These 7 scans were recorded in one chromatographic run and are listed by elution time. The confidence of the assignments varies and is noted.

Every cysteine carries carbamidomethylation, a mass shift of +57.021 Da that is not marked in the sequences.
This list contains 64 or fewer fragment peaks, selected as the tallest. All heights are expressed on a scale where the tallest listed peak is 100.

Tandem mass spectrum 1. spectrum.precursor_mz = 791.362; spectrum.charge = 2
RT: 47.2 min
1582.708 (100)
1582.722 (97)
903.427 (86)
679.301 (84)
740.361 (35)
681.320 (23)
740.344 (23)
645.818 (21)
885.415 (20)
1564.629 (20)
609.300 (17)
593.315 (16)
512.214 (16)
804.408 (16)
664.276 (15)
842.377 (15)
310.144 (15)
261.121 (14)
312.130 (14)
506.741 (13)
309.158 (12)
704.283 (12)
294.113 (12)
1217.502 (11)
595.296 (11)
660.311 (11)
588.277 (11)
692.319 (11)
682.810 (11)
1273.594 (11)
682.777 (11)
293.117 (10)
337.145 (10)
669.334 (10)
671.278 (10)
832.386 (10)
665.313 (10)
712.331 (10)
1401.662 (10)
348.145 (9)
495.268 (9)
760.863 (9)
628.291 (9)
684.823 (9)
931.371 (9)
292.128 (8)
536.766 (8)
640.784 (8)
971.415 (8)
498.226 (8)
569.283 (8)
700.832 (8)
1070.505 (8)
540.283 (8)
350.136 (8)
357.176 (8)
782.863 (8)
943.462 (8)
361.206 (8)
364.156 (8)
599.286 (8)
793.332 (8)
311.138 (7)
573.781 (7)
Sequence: AKYFTEYPAGSGQY
Match confidence: very likely, 90%
Matched intensity: 33%
Bond coverage: 5 of 13
Termini: one end was not made by the enzyme
Fragment assignments:
1582.708 (100) ?
1582.722 (97) ?
903.427 (86) b7
679.301 (84) y7
740.361 (35) b6
681.320 (23) ?
740.344 (23) ?
645.818 (21) ?
885.415 (20) b7-H2O
1564.629 (20) ?
609.300 (17) ?
593.315 (16) b5-H2O
512.214 (16) ?
804.408 (16) ?
664.276 (15) ?
842.377 (15) y8
310.144 (15) y2
261.121 (14) ?
312.130 (14) ?
506.741 (13) ?
309.158 (12) ?
704.283 (12) ?
294.113 (12) ?
1217.502 (11) ?
595.296 (11) ?
660.311 (11) ?
588.277 (11) ?
692.319 (11) b13-NH3++
682.810 (11) ?
1273.594 (11) ?
682.777 (11) ?
293.117 (10) y2-NH3
337.145 (10) ?
669.334 (10) ?
671.278 (10) ?
832.386 (10) ?
665.313 (10) ?
712.331 (10) ?
1401.662 (10) ?
348.145 (9) ?
495.268 (9) ?
760.863 (9) ?
628.291 (9) b12-NH3++
684.823 (9) ?
931.371 (9) ?
292.128 (8) y2-H2O
536.766 (8) ?
640.784 (8) ?
971.415 (8) y9
498.226 (8) ?
569.283 (8) ?
700.832 (8) b13++
1070.505 (8) ?
540.283 (8) internal-KYFT
350.136 (8) y3-NH3
357.176 (8) ?
782.863 (8) parent-NH3++
943.462 (8) ?
361.206 (8) ?
364.156 (8) ?
599.286 (8) b11-H2O++
793.332 (8) ?
311.138 (7) ?
573.781 (7) ?

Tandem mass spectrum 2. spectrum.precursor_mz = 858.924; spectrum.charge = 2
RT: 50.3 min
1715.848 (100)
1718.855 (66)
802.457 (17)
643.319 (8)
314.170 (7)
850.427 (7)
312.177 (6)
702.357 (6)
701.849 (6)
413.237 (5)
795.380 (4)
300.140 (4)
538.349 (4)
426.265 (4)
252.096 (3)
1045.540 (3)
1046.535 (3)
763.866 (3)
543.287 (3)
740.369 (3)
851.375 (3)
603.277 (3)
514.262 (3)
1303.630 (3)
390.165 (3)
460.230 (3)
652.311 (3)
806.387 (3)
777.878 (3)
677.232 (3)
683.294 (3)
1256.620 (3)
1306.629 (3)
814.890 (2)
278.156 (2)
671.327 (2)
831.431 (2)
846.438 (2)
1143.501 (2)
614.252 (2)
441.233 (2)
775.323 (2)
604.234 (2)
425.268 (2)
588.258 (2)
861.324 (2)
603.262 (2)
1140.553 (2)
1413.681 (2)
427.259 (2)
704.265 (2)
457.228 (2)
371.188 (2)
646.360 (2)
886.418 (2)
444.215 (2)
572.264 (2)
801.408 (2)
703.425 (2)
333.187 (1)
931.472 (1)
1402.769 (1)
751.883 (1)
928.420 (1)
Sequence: DVVVEEN[+0.9840]ETYIIHR
Match confidence: very likely, 85%
Next best: DVVVEENETYIIHR at M+1 [long shot, 10%]
A deamidated peptide is hard to tell from a heavier isotope of the unmodified one.
Matched intensity: 18%
Bond coverage: 9 of 13
Fragment assignments (top candidate):
1715.848 (100) ?
1718.855 (66) ?
802.457 (17) y6
643.319 (8) ?
314.170 (7) b3
850.427 (7) parent-NH3++
312.177 (6) y2
702.357 (6) y11++
701.849 (6) ?
413.237 (5) b4
795.380 (4) ?
300.140 (4) ?
538.349 (4) y4
426.265 (4) ?
252.096 (3) ?
1045.540 (3) ?
1046.535 (3) y8
763.866 (3) ?
543.287 (3) ?
740.369 (3) ?
851.375 (3) ?
603.277 (3) ?
514.262 (3) ?
1303.630 (3) ?
390.165 (3) ?
460.230 (3) ?
652.311 (3) ?
806.387 (3) ?
777.878 (3) ?
677.232 (3) ?
683.294 (3) ?
1256.620 (3) ?
1306.629 (3) ?
814.890 (2) ?
278.156 (2) ?
671.327 (2) b6
831.431 (2) ?
846.438 (2) ?
1143.501 (2) ?
614.252 (2) ?
441.233 (2) ?
775.323 (2) ?
604.234 (2) ?
425.268 (2) y3
588.258 (2) ?
861.324 (2) ?
603.262 (2) ?
1140.553 (2) ?
1413.681 (2) ?
427.259 (2) ?
704.265 (2) ?
457.228 (2) ?
371.188 (2) ?
646.360 (2) ?
886.418 (2) ?
444.215 (2) ?
572.264 (2) ?
801.408 (2) y13++
703.425 (2) ?
333.187 (1) ?
931.472 (1) ?
1402.769 (1) ?
751.883 (1) y12++
928.420 (1) ?

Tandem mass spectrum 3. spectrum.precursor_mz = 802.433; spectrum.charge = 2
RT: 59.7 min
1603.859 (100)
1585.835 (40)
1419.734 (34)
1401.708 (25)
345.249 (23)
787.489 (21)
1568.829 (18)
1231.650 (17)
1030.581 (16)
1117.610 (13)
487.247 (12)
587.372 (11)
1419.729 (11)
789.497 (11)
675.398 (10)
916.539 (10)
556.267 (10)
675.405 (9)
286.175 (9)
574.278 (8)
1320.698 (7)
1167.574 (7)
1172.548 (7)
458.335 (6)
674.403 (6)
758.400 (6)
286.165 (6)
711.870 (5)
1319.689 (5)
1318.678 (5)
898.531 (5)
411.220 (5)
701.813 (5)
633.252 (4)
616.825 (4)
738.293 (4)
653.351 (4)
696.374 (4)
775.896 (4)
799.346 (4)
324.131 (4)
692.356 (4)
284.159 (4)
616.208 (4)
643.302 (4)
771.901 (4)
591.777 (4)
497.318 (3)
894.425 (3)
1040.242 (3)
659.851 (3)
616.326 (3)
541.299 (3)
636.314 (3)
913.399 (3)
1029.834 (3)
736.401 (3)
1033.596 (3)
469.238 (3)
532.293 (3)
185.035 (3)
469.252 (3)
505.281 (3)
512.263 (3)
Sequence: ALTSNSNELSEIVVK
Match confidence: near certain, 99%
Matched intensity: 62%
Bond coverage: 11 of 14
Termini: one end was not made by the enzyme
Fragment assignments:
1603.859 (100) parent
1585.835 (40) ?
1419.734 (34) y13
1401.708 (25) y13-H2O
345.249 (23) y3
787.489 (21) y7
1568.829 (18) ?
1231.650 (17) y11
1030.581 (16) y9
1117.610 (13) y10
487.247 (12) b5
587.372 (11) y5
1419.729 (11) ?
789.497 (11) ?
675.398 (10) ?
916.539 (10) y8
556.267 (10) b6-H2O
675.405 (9) ?
286.175 (9) b3
574.278 (8) b6
1320.698 (7) y12 2nd isotope
1167.574 (7) ?
1172.548 (7) ?
458.335 (6) y4
674.403 (6) y6
758.400 (6) y14-NH3++
286.165 (6) ?
711.870 (5) ?
1319.689 (5) y12 isotope
1318.678 (5) y12
898.531 (5) y8-H2O
411.220 (5) ?
701.813 (5) ?
633.252 (4) ?
616.825 (4) y11++ isotope
738.293 (4) ?
653.351 (4) ?
696.374 (4) ?
775.896 (4) ?
799.346 (4) b8-H2O
324.131 (4) ?
692.356 (4) ?
284.159 (4) ?
616.208 (4) ?
643.302 (4) ?
771.901 (4) ?
591.777 (4) ?
497.318 (3) ?
894.425 (3) ?
1040.242 (3) ?
659.851 (3) y12++
616.326 (3) y11++
541.299 (3) ?
636.314 (3) ?
913.399 (3) ?
1029.834 (3) ?
736.401 (3) ?
1033.596 (3) ?
469.238 (3) b5-H2O
532.293 (3) ?
185.035 (3) ?
469.252 (3) ?
505.281 (3) ?
512.263 (3) ?

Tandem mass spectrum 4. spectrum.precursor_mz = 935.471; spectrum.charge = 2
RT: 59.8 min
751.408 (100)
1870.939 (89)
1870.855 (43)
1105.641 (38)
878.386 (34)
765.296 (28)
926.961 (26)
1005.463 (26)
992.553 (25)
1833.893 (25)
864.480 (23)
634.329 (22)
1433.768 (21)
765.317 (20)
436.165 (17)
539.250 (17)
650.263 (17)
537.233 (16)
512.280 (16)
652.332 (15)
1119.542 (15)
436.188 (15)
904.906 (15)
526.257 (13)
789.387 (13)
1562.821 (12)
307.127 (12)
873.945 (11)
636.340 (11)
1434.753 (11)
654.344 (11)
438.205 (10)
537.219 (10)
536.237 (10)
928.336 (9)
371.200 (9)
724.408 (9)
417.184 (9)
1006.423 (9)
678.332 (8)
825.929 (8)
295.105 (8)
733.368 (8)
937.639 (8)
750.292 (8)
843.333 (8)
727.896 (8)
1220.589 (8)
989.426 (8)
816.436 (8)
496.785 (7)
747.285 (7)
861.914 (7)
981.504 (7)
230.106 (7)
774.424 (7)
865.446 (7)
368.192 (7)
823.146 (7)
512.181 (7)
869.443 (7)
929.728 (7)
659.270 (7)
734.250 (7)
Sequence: SNHVTIVLGAINNTQ[+0.9840]SNS
Match confidence: toss-up, 55%
Next best: SNHVTIVLGAINNTQSN[+0.9840]S [long shot, 35%]
Too few site-determining ions to place the modification firmly.
Fragment assignments (top candidate):
751.408 (100) b7
1870.939 (89) ?
1870.855 (43) ?
1105.641 (38) b11
878.386 (34) y8
765.296 (28) y7
926.961 (26) parent-NH3++
1005.463 (26) ?
992.553 (25) b10
1833.893 (25) ?
864.480 (23) b8
634.329 (22) b6-H2O
1433.768 (21) ?
765.317 (20) ?
436.165 (17) y4
539.250 (17) b5
650.263 (17) ?
537.233 (16) ?
512.280 (16) ?
652.332 (15) b6
1119.542 (15) y11
436.188 (15) ?
904.906 (15) ?
526.257 (13) ?
789.387 (13) ?
1562.821 (12) ?
307.127 (12) y3
873.945 (11) b17-H2O++
636.340 (11) ?
1434.753 (11) b14
654.344 (11) ?
438.205 (10) b4
537.219 (10) y5
536.237 (10) ?
928.336 (9) ?
371.200 (9) ?
724.408 (9) ?
417.184 (9) ?
1006.423 (9) ?
678.332 (8) ?
825.929 (8) b16++
295.105 (8) ?
733.368 (8) ?
937.639 (8) ?
750.292 (8) ?
843.333 (8) ?
727.896 (8) ?
1220.589 (8) ?
989.426 (8) y10-NH3
816.436 (8) ?
496.785 (7) b10++
747.285 (7) y7-H2O
861.914 (7) ?
981.504 (7) ?
230.106 (7) ?
774.424 (7) ?
865.446 (7) ?
368.192 (7) ?
823.146 (7) ?
512.181 (7) ?
869.443 (7) ?
929.728 (7) ?
659.270 (7) ?
734.250 (7) ?

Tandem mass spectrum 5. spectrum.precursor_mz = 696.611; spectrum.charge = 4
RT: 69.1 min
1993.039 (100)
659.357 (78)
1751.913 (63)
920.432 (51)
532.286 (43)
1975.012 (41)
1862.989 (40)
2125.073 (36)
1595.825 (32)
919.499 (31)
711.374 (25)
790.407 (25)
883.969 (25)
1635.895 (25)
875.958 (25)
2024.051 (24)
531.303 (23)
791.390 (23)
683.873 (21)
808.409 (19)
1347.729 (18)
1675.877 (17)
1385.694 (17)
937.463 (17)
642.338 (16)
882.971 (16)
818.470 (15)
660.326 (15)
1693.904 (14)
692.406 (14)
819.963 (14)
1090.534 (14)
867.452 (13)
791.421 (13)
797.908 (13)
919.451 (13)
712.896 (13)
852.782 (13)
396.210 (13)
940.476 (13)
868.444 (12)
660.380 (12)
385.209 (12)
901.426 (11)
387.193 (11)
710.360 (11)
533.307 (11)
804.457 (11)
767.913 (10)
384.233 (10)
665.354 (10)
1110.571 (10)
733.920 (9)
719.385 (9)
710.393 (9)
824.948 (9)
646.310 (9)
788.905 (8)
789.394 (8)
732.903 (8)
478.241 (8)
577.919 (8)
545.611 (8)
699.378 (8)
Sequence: NNPDLRPIKTNTTEVGLEMQFLN[-17.0265]R
Match confidence: long shot, 35%
Next best: other [likely, 65%]
Fragment assignments:
1993.039 (100) b18
659.357 (78) ?
1751.913 (63) ?
920.432 (51) y7
532.286 (43) y4
1975.012 (41) b18-H2O
1862.989 (40) ?
2125.073 (36) ?
1595.825 (32) ?
919.499 (31) ?
711.374 (25) ?
790.407 (25) ?
883.969 (25) ?
1635.895 (25) ?
875.958 (25) b16++
2024.051 (24) ?
531.303 (23) ?
791.390 (23) y6
683.873 (21) ?
808.409 (19) ?
1347.729 (18) ?
1675.877 (17) b15-H2O
1385.694 (17) ?
937.463 (17) ?
642.338 (16) ?
882.971 (16) ?
818.470 (15) ?
660.326 (15) ?
1693.904 (14) b15
692.406 (14) internal-PDLRPI
819.963 (14) ?
1090.534 (14) y9
867.452 (13) b16-NH3++
791.421 (13) ?
797.908 (13) b14++
919.451 (13) ?
712.896 (13) ?
852.782 (13) ?
396.210 (13) ?
940.476 (13) ?
868.444 (12) ?
660.380 (12) ?
385.209 (12) ?
901.426 (11) ?
387.193 (11) ?
710.360 (11) b6
533.307 (11) ?
804.457 (11) ?
767.913 (10) ?
384.233 (10) ?
665.354 (10) ?
1110.571 (10) ?
733.920 (9) ?
719.385 (9) ?
710.393 (9) ?
824.948 (9) ?
646.310 (9) ?
788.905 (8) b14-H2O++
789.394 (8) b7-H2O
732.903 (8) ?
478.241 (8) ?
577.919 (8) ?
545.611 (8) ?
699.378 (8) ?

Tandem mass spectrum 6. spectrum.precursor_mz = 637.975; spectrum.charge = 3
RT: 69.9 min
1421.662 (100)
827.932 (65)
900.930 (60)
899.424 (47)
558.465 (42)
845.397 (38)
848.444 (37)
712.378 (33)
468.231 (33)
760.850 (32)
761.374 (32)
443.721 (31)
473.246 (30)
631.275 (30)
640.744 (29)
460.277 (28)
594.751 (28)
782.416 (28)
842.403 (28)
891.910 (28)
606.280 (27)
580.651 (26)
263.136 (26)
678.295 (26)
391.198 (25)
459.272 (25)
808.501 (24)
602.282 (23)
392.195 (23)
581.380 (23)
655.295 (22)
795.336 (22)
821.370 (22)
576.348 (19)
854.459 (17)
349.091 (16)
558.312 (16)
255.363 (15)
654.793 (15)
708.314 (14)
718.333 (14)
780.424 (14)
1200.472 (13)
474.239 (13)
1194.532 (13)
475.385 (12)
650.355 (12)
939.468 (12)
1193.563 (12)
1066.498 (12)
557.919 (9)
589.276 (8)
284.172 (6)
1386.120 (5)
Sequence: INYVINEMITN[+0.9840]HMYR
Match confidence: toss-up, 55%
Next best: other [toss-up, 45%]
Fragment assignments:
1421.662 (100) ?
827.932 (65) ?
900.930 (60) ?
899.424 (47) ?
558.465 (42) ?
845.397 (38) ?
848.444 (37) ?
712.378 (33) ?
468.231 (33) y7++
760.850 (32) ?
761.374 (32) y12++
443.721 (31) ?
473.246 (30) b4-NH3
631.275 (30) ?
640.744 (29) ?
460.277 (28) ?
594.751 (28) ?
782.416 (28) ?
842.403 (28) ?
891.910 (28) ?
606.280 (27) ?
580.651 (26) ?
263.136 (26) ?
678.295 (26) ?
391.198 (25) b3
459.272 (25) ?
808.501 (24) ?
602.282 (23) ?
392.195 (23) ?
581.380 (23) ?
655.295 (22) y10++
795.336 (22) ?
821.370 (22) ?
576.348 (19) ?
854.459 (17) ?
349.091 (16) ?
558.312 (16) ?
255.363 (15) ?
654.793 (15) ?
708.314 (14) ?
718.333 (14) ?
780.424 (14) ?
1200.472 (13) ?
474.239 (13) ?
1194.532 (13) ?
475.385 (12) ?
650.355 (12) ?
939.468 (12) ?
1193.563 (12) ?
1066.498 (12) y8
557.919 (9) ?
589.276 (8) ?
284.172 (6) ?
1386.120 (5) ?

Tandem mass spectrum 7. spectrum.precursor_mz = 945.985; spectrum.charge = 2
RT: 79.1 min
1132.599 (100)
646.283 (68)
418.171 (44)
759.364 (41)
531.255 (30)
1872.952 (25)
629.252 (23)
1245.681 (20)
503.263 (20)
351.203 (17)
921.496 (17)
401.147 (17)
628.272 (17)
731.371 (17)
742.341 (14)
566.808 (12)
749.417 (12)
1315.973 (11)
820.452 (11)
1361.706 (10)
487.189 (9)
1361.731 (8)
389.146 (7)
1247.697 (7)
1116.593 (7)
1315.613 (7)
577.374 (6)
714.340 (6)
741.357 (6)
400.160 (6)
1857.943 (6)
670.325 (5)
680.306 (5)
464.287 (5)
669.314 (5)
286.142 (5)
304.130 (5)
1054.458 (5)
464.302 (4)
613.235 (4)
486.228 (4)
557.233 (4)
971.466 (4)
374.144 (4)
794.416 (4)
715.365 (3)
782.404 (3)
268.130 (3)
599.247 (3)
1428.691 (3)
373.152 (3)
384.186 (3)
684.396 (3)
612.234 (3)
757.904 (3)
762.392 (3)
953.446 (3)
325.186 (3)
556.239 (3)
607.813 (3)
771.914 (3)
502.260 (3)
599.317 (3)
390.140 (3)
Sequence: unknown

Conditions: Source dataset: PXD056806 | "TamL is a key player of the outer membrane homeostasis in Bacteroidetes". Taxon: Flavobacterium johnsoniae. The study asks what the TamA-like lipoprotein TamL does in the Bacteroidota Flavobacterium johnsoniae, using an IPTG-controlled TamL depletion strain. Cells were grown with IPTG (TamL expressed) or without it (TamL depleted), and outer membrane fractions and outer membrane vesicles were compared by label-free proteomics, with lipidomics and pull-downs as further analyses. The sample: medium: CYE medium. The protein sample was treated with trypsin for digestion. Instrument: timsTOF Pro.